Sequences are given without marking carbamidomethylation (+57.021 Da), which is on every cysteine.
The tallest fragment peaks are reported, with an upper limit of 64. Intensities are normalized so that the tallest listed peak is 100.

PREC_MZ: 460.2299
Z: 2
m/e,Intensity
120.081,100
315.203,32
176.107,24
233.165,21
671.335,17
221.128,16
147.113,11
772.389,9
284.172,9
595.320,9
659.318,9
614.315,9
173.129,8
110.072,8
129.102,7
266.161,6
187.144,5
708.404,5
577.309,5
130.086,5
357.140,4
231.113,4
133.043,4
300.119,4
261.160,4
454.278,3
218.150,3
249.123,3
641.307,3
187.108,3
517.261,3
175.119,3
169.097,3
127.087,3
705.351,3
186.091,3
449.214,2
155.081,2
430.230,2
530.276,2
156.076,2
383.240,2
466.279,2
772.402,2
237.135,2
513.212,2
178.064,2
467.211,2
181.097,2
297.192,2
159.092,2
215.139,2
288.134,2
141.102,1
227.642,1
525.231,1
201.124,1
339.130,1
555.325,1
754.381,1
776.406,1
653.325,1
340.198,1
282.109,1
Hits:
1. FTGPSDPAK [high]
Mods: none
Formula: C41H62N10O14
Error: +0.6 ppm
Cleavages seen: 8 of 8
Residues whose order the peaks leave open: none
Assigned peaks: {"120.081": "immonium F", "127.087": "internal GP-CO", "129.102": "y1-H2O", "130.086": "y1-NH3", "141.102": "internal PA-CO", "147.113": "y1", "155.081": "internal GP", "169.097": "internal PA", "201.124": "y2-NH3", "218.150": "y2", "221.128": "a2", "231.113": "b2-H2O", "249.123": "b2", "282.109": "internal PSD-H2O", "288.134": "b3-H2O", "297.192": "y3-H2O", "300.119": "internal PSD", "315.203": "y3", "357.140": "internal GPSD", "430.230": "y4", "517.261": "y5", "614.315": "y6", "653.325": "y7-H2O", "671.335": "y7", "772.389": "y8"}

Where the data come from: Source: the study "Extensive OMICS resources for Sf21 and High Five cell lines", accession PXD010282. The study's record names Spodoptera frugiperda and Trichoplusia ni. Sample conditions: strain: Sf21; material: cells; extract: tryptic peptides, high pH reversed-phase prefractionated; method: MaxQuant Andromeda peak list, HCD FTMS. Proteins were subjected to digestion with trypsin. Where isotope peaks gave a fragment's charge, it was converted to its singly charged m/z.